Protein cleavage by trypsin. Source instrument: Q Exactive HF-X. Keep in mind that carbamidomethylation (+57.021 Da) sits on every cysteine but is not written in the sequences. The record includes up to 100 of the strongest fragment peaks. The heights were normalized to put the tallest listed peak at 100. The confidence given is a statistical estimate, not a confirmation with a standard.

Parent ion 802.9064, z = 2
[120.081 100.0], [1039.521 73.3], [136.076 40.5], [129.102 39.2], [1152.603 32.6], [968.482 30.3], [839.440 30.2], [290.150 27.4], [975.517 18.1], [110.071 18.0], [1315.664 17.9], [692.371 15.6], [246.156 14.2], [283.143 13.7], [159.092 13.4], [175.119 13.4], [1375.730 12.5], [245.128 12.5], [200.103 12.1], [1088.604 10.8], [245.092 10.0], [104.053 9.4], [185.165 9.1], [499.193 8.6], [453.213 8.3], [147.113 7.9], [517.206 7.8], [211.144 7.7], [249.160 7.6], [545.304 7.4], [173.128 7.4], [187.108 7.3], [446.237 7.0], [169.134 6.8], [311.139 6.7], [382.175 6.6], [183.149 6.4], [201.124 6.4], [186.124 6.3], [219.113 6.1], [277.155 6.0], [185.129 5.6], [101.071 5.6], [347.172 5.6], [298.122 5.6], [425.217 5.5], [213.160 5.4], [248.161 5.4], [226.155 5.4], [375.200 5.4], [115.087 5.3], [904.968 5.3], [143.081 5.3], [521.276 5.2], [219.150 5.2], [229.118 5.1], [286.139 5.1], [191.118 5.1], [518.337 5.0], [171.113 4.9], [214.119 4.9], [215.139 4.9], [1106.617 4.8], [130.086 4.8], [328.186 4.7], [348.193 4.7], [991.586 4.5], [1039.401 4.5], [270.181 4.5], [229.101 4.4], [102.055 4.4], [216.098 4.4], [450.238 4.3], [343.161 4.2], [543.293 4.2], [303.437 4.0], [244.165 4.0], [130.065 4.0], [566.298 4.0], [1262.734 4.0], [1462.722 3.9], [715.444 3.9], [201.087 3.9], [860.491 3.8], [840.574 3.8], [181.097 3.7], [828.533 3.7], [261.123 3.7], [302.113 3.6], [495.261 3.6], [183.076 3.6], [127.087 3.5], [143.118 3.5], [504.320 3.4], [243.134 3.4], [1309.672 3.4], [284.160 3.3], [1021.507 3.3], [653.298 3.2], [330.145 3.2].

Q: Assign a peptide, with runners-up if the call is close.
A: AAFYLAEFFVAEAR
Probability correct: 99%

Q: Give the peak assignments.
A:
imm E	102.055
a2+	115.087
imm F	120.081
imm Y	136.076
b2+	143.081
internal VA-CO	143.118
internal VA	171.113
y1+	175.119
internal AE-H2O	183.076
internal LA	185.129
internal AF-CO	191.118
internal AE	201.087
internal AF	219.113
y2+	246.156
internal YL-CO	249.160
internal YL	277.155
internal FY-CO	283.143
b3+	290.150
internal FY	311.139
internal YLA	348.193
y3+	375.200
internal AFY	382.175
a4+	425.217
y4+	446.237
b4+	453.213
internal AFYL	495.261
y5+	545.304
b5+	566.298
y6+	692.371
y7+	839.440
y8+	968.482
y9-H2O+	1021.507
y9+	1039.521
y10+	1152.603
y11+	1315.664

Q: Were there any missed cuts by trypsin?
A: None.

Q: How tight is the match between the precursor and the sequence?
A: Calculated m/z 802.9090 implies an error of -3.3 ppm.